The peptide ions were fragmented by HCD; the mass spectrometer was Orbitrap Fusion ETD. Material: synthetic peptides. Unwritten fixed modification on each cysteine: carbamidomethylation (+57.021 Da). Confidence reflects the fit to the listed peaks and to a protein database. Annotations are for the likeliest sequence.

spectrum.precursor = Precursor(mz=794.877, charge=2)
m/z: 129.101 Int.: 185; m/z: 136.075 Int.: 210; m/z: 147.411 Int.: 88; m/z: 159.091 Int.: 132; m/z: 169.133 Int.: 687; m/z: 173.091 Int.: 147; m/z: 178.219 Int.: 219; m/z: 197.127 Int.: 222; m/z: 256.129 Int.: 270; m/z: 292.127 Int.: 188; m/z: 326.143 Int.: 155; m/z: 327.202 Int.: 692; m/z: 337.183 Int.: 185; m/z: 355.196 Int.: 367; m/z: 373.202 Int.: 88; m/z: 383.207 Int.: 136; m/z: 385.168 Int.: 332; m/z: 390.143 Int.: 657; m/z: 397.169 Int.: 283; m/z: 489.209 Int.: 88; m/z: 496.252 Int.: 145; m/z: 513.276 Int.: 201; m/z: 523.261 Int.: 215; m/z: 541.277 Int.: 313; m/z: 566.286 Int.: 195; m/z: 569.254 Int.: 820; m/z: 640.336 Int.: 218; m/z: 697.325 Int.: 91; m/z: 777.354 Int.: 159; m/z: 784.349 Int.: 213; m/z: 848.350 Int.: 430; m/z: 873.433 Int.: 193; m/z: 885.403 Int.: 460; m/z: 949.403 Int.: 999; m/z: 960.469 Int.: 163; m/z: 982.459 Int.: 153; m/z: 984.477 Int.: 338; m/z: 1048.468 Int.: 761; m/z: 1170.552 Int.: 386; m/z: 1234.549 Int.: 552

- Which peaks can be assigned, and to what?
  y3 +HM(ox)S (390.143); y4 +V (489.209); y8 (848.350); y9 +T (949.403); y10 +V (1048.468); y11 +W (1234.549); b3 +TGP (256.129); b4 +V (355.196); b5 +W (541.277); b6 +V (640.336); y3-CH4SO (326.143); y8-CH4SO (784.349); y9-CH4SO (885.403); y10-CH4SO (984.477); y11-CH4SO (1170.552); b4-H2O (337.183); b5-H2O (523.261); a4 (327.202); a5 (513.276); int PV-CO (169.133); int PV (197.127); int PVW (383.207); immonium W (159.091)

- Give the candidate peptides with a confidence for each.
  TGPVWVTGSSQVHM(ox)S - 99%

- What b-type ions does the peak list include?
  b3, b4, b5 and b6.

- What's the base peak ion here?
  The signal at m/z 949.403 is annotated y9: the last 9 residues (TGSSQVHMS), charge 1+.

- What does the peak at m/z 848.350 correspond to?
  The signal at m/z 848.350 corresponds to y8, namely the last 8 residues (GSSQVHMS), charge 1+.